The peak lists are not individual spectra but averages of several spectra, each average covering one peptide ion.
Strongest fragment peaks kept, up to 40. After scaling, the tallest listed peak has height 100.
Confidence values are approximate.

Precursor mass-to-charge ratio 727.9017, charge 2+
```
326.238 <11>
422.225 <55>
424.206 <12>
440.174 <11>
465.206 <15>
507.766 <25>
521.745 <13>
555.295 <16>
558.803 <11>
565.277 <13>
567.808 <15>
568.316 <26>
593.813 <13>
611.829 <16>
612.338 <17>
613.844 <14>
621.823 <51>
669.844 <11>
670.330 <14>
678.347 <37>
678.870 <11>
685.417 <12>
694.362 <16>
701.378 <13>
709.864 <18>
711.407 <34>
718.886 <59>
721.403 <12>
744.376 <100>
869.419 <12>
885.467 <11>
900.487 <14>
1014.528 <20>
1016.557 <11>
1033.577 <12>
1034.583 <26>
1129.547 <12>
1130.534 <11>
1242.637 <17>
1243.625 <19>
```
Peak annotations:
- y4, 422.23
- y7, 744.38
- y8, 900.49
- y9, 1014.53
- y9^2, 507.77
- y10, 1129.55
- y10^2, 565.28
- y11, 1242.64
- y11^2, 621.82
- y12^2, 678.35
- b3, 326.24
- b5, 555.30
- b6, 711.41
- b9, 1033.58
- b10^2, 567.81
- y12-17^2, 669.84
- b6-17, 694.36
- b9-17, 1016.56
- b10-18^2, 558.80
- parent-18^2, 718.89
- y10+i, 1130.53
- y11+i, 1243.63
Proposed peptide: VLLDNRPPQTSSK
Confidence: secure
Other contenders: n/a
Mods: none | Molecular formula: C62H107N19O21 | Calculated monoisotopic mass: 1453.7889 Da | Matched intensity: 68% | Cleavages seen: 8 of 12 | Stretches of unproven order: P7-Q9, S11-K13

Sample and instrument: The sample was taken from Zea mays. Ion dissociation was performed by CID.